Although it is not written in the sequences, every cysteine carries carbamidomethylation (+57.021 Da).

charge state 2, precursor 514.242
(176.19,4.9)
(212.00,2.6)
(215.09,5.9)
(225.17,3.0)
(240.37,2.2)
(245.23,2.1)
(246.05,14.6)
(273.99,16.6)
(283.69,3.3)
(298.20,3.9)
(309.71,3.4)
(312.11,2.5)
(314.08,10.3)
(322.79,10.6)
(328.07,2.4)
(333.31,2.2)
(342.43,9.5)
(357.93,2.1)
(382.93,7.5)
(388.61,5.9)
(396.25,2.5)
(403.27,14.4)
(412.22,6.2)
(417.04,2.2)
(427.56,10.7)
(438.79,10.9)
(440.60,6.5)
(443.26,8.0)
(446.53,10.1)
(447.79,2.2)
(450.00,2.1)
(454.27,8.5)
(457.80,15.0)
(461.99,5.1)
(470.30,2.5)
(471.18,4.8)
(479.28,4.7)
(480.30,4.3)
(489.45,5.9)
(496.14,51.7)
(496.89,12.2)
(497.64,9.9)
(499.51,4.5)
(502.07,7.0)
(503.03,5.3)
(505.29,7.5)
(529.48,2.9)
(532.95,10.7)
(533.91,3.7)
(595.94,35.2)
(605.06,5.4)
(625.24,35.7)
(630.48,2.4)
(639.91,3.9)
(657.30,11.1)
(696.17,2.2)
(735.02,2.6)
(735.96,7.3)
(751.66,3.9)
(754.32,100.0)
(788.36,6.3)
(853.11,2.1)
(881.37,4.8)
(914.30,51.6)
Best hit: ICEDSLYK
Certainty: 98%
Next best: none in contention
Chemical formula: C44H70N10O16S | Bond coverage: 5 of 7 | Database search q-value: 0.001 | Species: Trichococcus patagoniensis | Observed mass: 1026.469 Da
Peak annotations:
754.32: y6
914.30: y7
625.24: y5
273.99: b2
457.80: y7^2
246.05: a2
403.27: b3
605.06: b5
881.37: b7

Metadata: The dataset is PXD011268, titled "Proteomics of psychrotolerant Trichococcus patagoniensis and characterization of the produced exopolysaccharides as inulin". Sample species: Trichococcus patagoniensis. The sample: strain: DSM 18806T; material: cells; treatment: growth at 30 °C; extract: French press lysate, in-gel tryptic digest; fraction: gel slice b. Proteins were digested with trypsin. Which instrument and fragmentation? LTQ Orbitrap and CID. MS2 resolution: low (0.5 m/z tolerance).